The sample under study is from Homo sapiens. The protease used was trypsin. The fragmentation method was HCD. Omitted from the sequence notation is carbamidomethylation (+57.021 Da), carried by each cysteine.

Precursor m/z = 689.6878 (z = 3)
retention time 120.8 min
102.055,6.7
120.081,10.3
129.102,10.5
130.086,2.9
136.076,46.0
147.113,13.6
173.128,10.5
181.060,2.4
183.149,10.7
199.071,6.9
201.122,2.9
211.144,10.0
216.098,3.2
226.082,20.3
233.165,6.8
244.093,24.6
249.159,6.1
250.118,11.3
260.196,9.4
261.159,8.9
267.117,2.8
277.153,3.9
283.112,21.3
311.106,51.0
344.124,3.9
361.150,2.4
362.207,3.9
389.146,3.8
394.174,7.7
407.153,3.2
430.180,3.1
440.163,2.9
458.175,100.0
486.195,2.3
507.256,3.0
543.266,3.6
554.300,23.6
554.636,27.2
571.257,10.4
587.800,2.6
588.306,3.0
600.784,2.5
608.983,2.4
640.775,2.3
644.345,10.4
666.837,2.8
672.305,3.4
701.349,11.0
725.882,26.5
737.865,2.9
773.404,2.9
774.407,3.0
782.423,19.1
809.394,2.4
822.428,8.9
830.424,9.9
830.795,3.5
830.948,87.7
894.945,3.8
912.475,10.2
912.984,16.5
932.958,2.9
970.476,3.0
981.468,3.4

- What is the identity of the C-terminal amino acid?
  K = lysine.

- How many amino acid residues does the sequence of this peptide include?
  The peptide is 17 residues long.

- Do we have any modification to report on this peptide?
  No.

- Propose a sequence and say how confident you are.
  ENYPLYIRSTPTENELK (0.99)

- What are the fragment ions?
  a1 = 102.055, y1-H2O = 129.102, y1-NH3 = 130.086, imm(Y) = 136.076, y1 = 147.113, int. PL-CO = 183.149, int. PL = 211.144, a2 = 216.098, b2-H2O = 226.082, b2 = 244.093, int. LY-CO = 249.159, y2 = 260.196, int. LY = 277.153, b3-H2O = 389.146, b3 = 407.153, b4-H2O = 486.195, y14³⁺ = 554.300, y14³⁺ iso1 = 554.636, y10²⁺ = 587.800, y10²⁺ iso1 = 588.306, y11²⁺ = 644.345, y12²⁺ = 725.882, y13-H2O²⁺ = 773.404, y13²⁺ = 782.423, y14-NH3²⁺ = 822.428, y7 = 830.424, y14²⁺ = 830.948, y15²⁺ = 912.475, y15²⁺ iso1 = 912.984